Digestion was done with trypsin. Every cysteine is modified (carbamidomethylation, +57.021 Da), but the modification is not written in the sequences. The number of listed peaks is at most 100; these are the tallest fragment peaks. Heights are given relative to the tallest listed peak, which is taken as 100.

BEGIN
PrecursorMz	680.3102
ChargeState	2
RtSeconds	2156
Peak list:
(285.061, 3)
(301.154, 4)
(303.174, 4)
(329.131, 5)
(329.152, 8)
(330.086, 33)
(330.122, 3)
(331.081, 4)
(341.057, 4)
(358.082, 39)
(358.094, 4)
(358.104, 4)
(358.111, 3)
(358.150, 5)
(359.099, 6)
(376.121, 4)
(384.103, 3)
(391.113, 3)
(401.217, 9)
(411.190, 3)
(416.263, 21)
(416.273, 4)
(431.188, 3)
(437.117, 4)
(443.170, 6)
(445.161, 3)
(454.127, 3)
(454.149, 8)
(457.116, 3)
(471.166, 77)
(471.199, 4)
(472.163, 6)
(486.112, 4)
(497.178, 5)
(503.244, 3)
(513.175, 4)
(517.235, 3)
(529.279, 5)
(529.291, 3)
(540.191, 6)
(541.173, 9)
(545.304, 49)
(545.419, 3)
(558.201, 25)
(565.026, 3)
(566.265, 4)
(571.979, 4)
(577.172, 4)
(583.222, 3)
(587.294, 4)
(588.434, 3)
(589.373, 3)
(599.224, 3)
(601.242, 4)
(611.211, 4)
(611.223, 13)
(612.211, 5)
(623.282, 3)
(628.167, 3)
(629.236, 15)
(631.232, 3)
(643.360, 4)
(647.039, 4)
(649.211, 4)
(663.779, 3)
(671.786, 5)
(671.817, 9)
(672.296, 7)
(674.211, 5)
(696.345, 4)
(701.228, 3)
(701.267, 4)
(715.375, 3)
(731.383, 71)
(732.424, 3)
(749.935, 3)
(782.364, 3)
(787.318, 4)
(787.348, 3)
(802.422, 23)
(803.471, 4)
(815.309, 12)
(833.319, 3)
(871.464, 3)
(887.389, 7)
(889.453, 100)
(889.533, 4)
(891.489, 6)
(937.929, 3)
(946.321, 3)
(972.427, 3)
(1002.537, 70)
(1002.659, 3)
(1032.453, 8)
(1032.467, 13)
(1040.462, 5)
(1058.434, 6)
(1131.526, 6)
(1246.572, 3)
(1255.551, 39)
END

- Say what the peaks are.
  y2+ 303.174
a2+ 330.086
b2-NH3+ 341.057
b2+ 358.082
y3+ 416.263
a3+ 443.170
b3+ 471.166
b4-H2O+ 540.191
b4-NH3+ 541.173
y4+ 545.304
b4+ 558.201
a5+ 601.242
b5-H2O+ 611.223
b5-NH3+ 612.211
y9++ 623.282
b5+ 629.236
precursor-NH3++ 671.786
y5+ 731.383
a6+ 787.318
y6+ 802.422
b6+ 815.309
y7+ 889.453
y8+ 1002.537

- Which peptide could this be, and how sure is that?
  NY[Phospho]ISAWELQR
Posterior probability: 99%

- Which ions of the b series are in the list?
  b2, b3, b4, b5 and b6.

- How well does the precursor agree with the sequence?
  m/z calculated: 680.3083. Resulting error: +2.8 ppm.

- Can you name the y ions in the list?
  y2, y3, y4, y5, y6, y7, y8 and y9.

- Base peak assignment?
  At m/z 889.453 the ion is y7+, which denotes the last 7 residues (SAWELQR), charge 1+.